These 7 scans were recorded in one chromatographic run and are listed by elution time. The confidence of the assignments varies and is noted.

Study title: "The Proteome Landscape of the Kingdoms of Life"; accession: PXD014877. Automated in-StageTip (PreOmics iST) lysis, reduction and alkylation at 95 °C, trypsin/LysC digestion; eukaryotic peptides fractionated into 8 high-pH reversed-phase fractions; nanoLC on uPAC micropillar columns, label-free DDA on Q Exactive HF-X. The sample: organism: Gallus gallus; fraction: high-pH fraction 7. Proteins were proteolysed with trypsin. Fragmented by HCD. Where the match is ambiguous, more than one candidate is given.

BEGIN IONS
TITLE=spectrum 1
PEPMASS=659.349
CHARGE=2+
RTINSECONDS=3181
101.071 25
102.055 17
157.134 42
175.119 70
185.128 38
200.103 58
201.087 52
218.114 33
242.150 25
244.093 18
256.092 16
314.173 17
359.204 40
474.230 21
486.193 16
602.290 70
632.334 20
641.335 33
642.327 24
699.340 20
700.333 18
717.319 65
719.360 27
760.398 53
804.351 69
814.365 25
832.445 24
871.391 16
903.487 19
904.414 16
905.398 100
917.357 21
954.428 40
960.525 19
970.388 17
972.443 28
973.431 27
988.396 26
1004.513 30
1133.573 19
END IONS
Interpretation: ALETAIEEEK(+57.02)K
P(correct): 50%
Runners-up: ALETAIEEE(+57.02)KK (5%); ALETAIEE(+57.02)EKK (5%); ALETAIE(+57.02)EEKK (5%)
What each peak is (first sequence): {"102.055": "immonium E", "157.134": "a2", "185.128": "b2", "314.173": "b3", "719.360": "y5", "832.445": "y6", "903.487": "y7", "1133.573": "y9"}

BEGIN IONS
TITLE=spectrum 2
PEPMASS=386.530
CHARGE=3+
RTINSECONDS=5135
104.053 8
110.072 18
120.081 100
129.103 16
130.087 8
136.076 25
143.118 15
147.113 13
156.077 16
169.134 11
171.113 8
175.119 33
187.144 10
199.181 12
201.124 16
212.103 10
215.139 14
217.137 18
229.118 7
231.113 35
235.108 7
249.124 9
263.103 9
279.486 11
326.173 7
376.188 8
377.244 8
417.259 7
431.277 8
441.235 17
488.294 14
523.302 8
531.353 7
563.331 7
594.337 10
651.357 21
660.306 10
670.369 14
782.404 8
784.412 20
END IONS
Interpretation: EFPNFK(+57.02)YR
P(correct): 75%
What each peak is: {"120.081": "immonium F", "136.076": "immonium Y", "175.119": "y1", "249.124": "a2", "441.235": "y6++", "523.302": "y3", "670.369": "y4", "784.412": "y5"}

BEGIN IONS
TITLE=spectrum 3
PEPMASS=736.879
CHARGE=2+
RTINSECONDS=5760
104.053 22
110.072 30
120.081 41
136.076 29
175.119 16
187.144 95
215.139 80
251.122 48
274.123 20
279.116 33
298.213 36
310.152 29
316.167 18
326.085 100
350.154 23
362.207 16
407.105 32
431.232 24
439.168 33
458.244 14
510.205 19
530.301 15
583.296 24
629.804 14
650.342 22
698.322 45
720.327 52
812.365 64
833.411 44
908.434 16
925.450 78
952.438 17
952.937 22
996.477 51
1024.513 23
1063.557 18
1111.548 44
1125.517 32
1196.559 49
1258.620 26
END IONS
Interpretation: TLFSVINN(+0.98)GHNQK
P(correct): 98%
What each peak is: {"110.072": "immonium H", "120.081": "immonium F", "187.144": "a2", "215.139": "b2", "362.207": "b3", "431.232": "b4-H2O", "530.301": "b5-H2O", "583.296": "y5", "698.322": "y6", "812.365": "y7", "925.450": "y8", "1024.513": "y9", "1111.548": "y10", "1258.620": "y11"}

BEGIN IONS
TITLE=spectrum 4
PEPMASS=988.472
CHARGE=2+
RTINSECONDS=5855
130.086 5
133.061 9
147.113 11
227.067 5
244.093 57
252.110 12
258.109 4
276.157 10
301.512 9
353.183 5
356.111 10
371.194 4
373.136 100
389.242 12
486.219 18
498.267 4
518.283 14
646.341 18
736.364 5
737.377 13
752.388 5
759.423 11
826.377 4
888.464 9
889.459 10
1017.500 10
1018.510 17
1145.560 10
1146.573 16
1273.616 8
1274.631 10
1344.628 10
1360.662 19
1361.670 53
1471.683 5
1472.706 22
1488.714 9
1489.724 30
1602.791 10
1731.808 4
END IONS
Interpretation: DQEIQSQQEEIQELEK isolated at M+2
P(correct): 98%
What each peak is: {"130.086": "y1-NH3", "147.113": "y1", "227.067": "b2-NH3", "244.093": "b2", "258.109": "internal-QE", "276.157": "y2", "353.183": "internal-QEI-H2O", "356.111": "b3-NH3", "371.194": "internal-QEI", "373.136": "b3", "389.242": "y3", "486.219": "b4", "518.283": "y4", "646.341": "y5", "759.423": "y6", "888.464": "y7", "1017.500": "y8", "1018.510": "y8 13C", "1145.560": "y9", "1146.573": "y9 13C", "1273.616": "y10", "1360.662": "y11", "1361.670": "y11 13C", "1471.683": "y12-NH3", "1488.714": "y12", "1489.724": "y12 13C"}

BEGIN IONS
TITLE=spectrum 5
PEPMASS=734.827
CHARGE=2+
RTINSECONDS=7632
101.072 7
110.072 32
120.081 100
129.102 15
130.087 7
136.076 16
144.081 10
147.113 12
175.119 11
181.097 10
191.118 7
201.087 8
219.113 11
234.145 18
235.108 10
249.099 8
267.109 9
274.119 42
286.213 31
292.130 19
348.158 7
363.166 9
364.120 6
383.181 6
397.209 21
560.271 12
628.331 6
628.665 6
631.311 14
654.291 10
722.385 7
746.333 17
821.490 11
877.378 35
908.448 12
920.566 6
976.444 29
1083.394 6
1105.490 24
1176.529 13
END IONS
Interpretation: GSFAEVMDAYYSK isolated at M+1
P(correct): 99%
What each peak is: {"120.081": "immonium F", "129.102": "y1-H2O", "130.087": "y1-NH3", "136.076": "immonium Y", "147.113": "y1", "191.118": "internal-FA-CO", "201.087": "internal-AE", "219.113": "internal-FA", "234.145": "y2", "235.108": "internal-SF", "274.119": "b3-H2O", "292.130": "b3", "348.158": "internal-FAE", "363.166": "b4", "397.209": "y3", "560.271": "y4", "631.311": "y5", "746.333": "y6", "877.378": "y7", "976.444": "y8", "1105.490": "y9", "1176.529": "y10"}

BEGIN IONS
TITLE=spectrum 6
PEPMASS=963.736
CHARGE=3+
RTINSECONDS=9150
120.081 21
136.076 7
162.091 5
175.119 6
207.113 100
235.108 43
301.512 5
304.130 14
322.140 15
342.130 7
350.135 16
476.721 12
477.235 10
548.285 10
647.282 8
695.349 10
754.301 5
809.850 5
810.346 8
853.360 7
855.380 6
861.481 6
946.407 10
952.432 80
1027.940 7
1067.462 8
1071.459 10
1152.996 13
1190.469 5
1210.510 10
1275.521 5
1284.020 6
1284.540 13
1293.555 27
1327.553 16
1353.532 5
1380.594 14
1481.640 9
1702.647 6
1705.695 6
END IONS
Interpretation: SFSFDYSYWSHTSPEDPC(+57.02)FASQSR isolated at M+1
P(correct): 99%
What each peak is: {"120.081": "immonium F", "136.076": "immonium Y", "175.119": "y1", "207.113": "a2", "235.108": "b2", "304.130": "b3-H2O", "322.140": "b3", "342.130": "internal-PED", "350.135": "internal-SFD", "476.721": "y8++", "548.285": "y5", "647.282": "y11++", "695.349": "y6", "809.850": "y14++", "810.346": "y14++ 13C", "853.360": "y15++", "855.380": "y7", "946.407": "y16++", "952.432": "y8", "1027.940": "y17++", "1067.462": "y9", "1071.459": "y18++", "1152.996": "y19++", "1210.510": "y20++", "1284.020": "y21++", "1293.555": "y11", "1327.553": "y22++", "1380.594": "y12", "1481.640": "y13"}

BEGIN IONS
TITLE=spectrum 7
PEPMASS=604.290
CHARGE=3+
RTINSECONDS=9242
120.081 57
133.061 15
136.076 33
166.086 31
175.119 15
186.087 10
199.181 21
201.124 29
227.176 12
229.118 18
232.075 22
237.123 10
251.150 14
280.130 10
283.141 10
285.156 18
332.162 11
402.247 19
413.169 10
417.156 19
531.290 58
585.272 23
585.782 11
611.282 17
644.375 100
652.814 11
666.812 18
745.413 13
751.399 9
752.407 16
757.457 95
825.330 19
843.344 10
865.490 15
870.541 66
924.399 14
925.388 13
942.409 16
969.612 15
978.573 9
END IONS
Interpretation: LHPHPGTWDQYLEAF
P(correct): 90%
What each peak is: {"120.081": "immonium F", "136.076": "immonium Y", "166.086": "y1", "237.123": "y2", "251.150": "b2", "666.812": "b11++"}